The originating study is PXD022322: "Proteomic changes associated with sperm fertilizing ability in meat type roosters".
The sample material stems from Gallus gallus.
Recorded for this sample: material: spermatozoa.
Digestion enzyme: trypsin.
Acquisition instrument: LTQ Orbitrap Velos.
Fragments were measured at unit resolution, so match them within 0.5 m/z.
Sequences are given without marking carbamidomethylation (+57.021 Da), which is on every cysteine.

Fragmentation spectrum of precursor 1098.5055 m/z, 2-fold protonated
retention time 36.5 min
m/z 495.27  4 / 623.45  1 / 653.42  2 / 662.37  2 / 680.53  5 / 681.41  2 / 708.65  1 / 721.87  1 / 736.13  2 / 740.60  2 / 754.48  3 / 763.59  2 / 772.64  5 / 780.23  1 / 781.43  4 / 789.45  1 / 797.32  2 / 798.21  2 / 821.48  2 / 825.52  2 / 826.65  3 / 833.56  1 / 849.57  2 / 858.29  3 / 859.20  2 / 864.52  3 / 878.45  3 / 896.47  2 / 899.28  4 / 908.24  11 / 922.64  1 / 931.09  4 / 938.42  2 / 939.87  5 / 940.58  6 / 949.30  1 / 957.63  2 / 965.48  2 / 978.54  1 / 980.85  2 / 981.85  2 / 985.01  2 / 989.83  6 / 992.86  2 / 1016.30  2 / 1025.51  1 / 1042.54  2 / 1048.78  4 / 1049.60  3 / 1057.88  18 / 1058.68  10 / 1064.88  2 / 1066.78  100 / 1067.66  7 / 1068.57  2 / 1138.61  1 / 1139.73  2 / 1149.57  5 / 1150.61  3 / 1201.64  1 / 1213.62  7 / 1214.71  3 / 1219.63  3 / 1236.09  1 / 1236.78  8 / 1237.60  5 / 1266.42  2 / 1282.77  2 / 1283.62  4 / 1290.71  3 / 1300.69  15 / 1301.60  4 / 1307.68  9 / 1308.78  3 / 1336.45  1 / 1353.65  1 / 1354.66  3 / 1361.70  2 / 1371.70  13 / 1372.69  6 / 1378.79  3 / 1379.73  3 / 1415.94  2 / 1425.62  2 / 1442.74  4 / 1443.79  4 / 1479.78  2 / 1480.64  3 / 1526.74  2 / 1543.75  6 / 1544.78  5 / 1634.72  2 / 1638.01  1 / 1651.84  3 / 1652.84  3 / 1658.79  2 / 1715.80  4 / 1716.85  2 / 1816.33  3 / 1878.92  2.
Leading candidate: FAVYGDTAASGNNM(ox)TGKNFSK (99%)
Mods: oxidation on M14
Formula: C94H142N26O33S
Calculated monoisotopic mass: 2194.9953 Da
Error: +0.5 ppm
Intensity explained: 27%
Bonds covered: 13 of 20
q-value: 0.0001
Species: Gallus gallus
Order taken from the database: F1-Y4, G11-N12, N13-M14, F19-K21
Fragment ions:
495.27  y4
623.45  y5
680.53  y6
781.43  y7
1042.54  y9
1213.62  y11
1300.69  y12
1371.70  y13
1442.74  y14
1543.75  y15
1658.79  y16
1715.80  y17
754.48  b7
896.47  b9
908.24  b18^2+
1283.62  y12-NH3
1354.66  y13-NH3
878.45  b9-H2O
681.41  y6 isotope
1214.71  y11 isotope
1301.60  y12 isotope
1372.69  y13 isotope
1443.79  y14 isotope
1544.78  y15 isotope
1716.85  y17 isotope